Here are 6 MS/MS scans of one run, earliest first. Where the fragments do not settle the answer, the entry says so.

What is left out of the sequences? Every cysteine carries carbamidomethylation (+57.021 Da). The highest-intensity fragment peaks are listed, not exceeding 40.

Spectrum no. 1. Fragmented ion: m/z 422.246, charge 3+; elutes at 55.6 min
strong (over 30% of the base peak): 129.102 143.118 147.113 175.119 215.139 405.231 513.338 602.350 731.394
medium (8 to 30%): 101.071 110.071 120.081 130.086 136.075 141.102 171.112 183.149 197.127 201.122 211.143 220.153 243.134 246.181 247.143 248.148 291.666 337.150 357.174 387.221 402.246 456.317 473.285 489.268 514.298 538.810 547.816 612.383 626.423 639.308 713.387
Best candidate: AVED[Dehydrated]KNIGPLVK (0.70); alternatively AVE[Dehydrated]DKNIGPLVK (0.20)
Peak labels for the leading candidate: y1-H2O at 129.102; y1-NH3 at 130.086; a2 at 143.118; y1 at 147.113; b2 at 171.112; y2 at 246.181; y4 at 456.317; y5 at 513.338; y10-H2O^2+ at 538.810; y10^2+ at 547.816; y6 at 626.423; b6 at 639.308

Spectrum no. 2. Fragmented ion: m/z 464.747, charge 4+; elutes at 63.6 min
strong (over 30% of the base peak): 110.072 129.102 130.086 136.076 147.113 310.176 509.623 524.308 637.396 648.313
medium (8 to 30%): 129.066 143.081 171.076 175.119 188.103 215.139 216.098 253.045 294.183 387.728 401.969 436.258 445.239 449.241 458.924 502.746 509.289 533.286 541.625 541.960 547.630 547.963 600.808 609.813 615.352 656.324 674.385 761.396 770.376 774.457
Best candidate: NTS[Formyl]SNRPLSPHLTIYK (0.25); alternatively NTSS[Formyl]NRPLSPHLTIYK (0.25); alternatively NTSSNRPLS[Formyl]PHLTIYK (0.25); alternatively [Formyl]-NTSSNRPLSPHLTIYK (0.15)
Peak labels for the leading candidate: immonium H at 110.072; y1-H2O at 129.102; y1-NH3 at 130.086; immonium Y at 136.076; y1 at 147.113; a2 at 188.103; LT internal at 215.139; b2 at 216.098; y2 at 310.176; y6^2+ at 387.728; y7^2+ at 436.258; y13^3+ at 509.289; y13^3+ iso1 at 509.623; y4 at 524.308; y14^3+ at 547.630; y14^3+ iso1 at 547.963; y5 at 637.396; y6 at 774.457

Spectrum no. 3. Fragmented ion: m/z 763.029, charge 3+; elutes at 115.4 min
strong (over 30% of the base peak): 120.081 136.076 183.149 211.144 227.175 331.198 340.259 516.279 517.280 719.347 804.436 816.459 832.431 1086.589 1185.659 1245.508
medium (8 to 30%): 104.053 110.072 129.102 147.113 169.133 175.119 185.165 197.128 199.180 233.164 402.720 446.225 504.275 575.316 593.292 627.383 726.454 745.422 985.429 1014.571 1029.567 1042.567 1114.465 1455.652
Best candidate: YREVNGLPIMES[Formyl]NYFDPSK (0.85)
Formula: C102H151N25O33S
Calculated monoisotopic mass: 2286.0627 Da
Peak labels: immonium M at 104.053; immonium F at 120.081; y1-H2O at 129.102; immonium Y at 136.076; y1 at 147.113; y3 at 331.198; y4 at 446.225; y5 at 593.292; b6 at 719.347; a7 at 804.436; b7 at 832.431; y8 at 985.429; a9 at 1014.571; b9 at 1042.567; y9 at 1114.465; y10 at 1245.508; y12 at 1455.652

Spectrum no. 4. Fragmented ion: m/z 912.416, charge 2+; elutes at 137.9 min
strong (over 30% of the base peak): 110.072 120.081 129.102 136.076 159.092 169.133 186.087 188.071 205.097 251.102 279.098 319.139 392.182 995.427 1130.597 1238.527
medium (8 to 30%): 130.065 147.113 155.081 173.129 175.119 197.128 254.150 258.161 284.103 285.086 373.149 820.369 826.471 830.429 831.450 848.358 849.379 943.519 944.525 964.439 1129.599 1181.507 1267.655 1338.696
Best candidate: DYLMSTHFWGPVANW (0.99)
Formula: C87H114N20O22S
Calculated monoisotopic mass: 1822.8137 Da
Peak labels: immonium H at 110.072; immonium F at 120.081; immonium Y at 136.076; GP internal at 155.081; immonium W at 159.092; PV-CO internal at 169.133; AN internal at 186.087; PV internal at 197.128; y1 at 205.097; a2 at 251.102; GPV internal at 254.150; b2 at 279.098; y2 at 319.139; y3-NH3 at 373.149; b3 at 392.182; a7 at 820.369; b7 at 848.358; b8 at 995.427; b9 at 1181.507; b10 at 1238.527

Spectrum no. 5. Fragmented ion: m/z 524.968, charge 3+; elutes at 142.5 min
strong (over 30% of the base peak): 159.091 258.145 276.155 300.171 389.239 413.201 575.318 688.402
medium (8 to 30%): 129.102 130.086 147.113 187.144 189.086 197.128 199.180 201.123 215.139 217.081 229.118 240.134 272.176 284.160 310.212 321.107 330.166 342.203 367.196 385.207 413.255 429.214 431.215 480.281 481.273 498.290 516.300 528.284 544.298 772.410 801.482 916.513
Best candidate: [Formyl]-TSLTLLDLIWLEK (0.45); alternatively TSLT[Formyl]LLDLIWLEK (0.15); alternatively TS[Formyl]LTLLDLIWLEK (0.15); alternatively T[Formyl]SLTLLDLIWLEK (0.10)
Peak labels for the leading candidate: y1-H2O at 129.102; y1-NH3 at 130.086; y1 at 147.113; immonium W at 159.091; LT-CO internal at 187.144; a2 at 189.086; LT-H2O internal at 197.128; SL internal at 201.123; LT internal at 215.139; b2 at 217.081; LD internal at 229.118; y2-H2O at 258.145; IW-CO internal at 272.176; y2 at 276.155; IW internal at 300.171; b3 at 330.166; LLD internal at 342.203; y3 at 389.239; b4-H2O at 413.201; LIW internal at 413.255; WLE internal at 429.214; b4 at 431.215; a5 at 516.300; DLIW internal at 528.284; b5 at 544.298; y4 at 575.318; y5 at 688.402; b7 at 772.410; y6 at 801.482; y7 at 916.513

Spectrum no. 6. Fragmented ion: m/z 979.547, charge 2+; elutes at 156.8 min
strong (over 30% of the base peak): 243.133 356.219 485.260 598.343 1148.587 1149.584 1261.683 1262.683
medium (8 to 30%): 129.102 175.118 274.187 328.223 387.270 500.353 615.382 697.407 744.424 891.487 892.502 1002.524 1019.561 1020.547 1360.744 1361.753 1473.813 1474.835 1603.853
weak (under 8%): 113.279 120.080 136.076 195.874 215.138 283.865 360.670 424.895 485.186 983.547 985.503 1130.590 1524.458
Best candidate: [Formyl]-TLLELVIEQFEDLLVR (0.85)
Formula: C90H148N20O28
Calculated monoisotopic mass: 1957.0772 Da
Peak labels: immonium F at 120.080; y1 at 175.118; a2 at 215.138; b2 at 243.133; y2 at 274.187; a3 at 328.223; b3 at 356.219; y3 at 387.270; b4 at 485.260; y4 at 500.353; b5 at 598.343; y5 at 615.382; b6 at 697.407; y6 at 744.424; y7 at 891.487; y8-NH3 at 1002.524; y9-H2O at 1130.590; y9 at 1148.587; y9 iso1 at 1149.584; y10 at 1261.683; y10 iso1 at 1262.683; y11 at 1360.744; y11 iso1 at 1361.753; y12 at 1473.813

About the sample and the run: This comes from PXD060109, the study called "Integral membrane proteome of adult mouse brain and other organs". The biological material was derived from Mus musculus. Recorded for this sample: genotype: wild type; material: heart; extract: integral membrane fraction (carbonate-extracted); time: adult. Digest: trypsin.